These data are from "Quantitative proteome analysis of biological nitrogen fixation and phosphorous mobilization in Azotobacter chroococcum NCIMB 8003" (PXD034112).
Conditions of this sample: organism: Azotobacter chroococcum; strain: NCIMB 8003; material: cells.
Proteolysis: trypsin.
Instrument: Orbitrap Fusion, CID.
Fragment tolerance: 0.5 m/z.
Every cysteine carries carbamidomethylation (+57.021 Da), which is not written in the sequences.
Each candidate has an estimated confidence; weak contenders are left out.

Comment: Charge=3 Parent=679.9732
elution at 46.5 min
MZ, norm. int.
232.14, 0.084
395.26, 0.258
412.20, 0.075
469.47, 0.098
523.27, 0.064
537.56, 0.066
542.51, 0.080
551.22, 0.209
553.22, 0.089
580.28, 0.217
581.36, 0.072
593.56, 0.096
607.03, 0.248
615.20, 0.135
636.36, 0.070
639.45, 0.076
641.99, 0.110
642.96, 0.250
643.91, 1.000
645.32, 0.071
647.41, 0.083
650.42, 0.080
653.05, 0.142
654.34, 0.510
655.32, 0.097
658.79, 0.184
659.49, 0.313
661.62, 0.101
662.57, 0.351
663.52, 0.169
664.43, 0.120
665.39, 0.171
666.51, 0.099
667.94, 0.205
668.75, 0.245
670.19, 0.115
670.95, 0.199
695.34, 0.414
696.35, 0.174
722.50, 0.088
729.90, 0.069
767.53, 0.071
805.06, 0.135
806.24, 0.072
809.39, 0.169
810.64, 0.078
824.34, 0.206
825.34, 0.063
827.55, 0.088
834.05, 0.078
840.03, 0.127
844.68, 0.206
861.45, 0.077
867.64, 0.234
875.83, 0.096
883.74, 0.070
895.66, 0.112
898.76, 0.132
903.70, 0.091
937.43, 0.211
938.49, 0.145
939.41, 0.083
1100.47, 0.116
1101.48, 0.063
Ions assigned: 232.14 -> y2 | 395.26 -> y3 | 412.20 -> b5-H2O | 469.47 -> b9²⁺ | 523.27 -> y4 | 551.22 -> y9²⁺ or b10²⁺ | 580.28 -> y5 | 581.36 -> y5+i | 615.20 -> y10²⁺ | 670.95 -> y11-H2O²⁺ | 695.34 -> y6 | 696.35 -> y6+i | 729.90 -> b13²⁺ | 805.06 -> y13²⁺ | 809.39 -> b8 | 824.34 -> y7 | 825.34 -> y7+i | 883.74 -> y15²⁺ | 937.43 -> b9 | 1100.47 -> b10
Proposed sequence: TGIGTSYEQYNEDGQYGR
Confidence in the match: very high, 99%
PTMs: none
Theoretical neutral mass: 2036.8712 Da
Precursor mass error: +13.0 ppm
Share of listed intensity explained: 30%
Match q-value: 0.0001
Order not shown by the fragments: T1-I3, G4-T5, S6-E8, G17-R18